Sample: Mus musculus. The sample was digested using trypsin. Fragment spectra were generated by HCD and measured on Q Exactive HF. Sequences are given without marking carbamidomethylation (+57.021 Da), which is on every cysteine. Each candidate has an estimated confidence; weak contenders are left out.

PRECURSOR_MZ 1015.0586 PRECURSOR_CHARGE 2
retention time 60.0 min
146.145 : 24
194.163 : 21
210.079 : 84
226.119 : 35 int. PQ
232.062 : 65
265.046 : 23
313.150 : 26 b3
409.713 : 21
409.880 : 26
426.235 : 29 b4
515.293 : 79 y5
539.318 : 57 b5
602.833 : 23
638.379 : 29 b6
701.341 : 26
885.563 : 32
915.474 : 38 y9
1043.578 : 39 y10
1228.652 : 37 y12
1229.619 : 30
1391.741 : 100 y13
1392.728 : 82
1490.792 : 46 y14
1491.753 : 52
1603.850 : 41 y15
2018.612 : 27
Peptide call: SPQLLVYNAKTLADGVPSR (90%)
Mods: none
Precursor mass error: +1.1 ppm
Stretches of unproven order: S1-Q3, N8-A9, T11-D14, G15-R19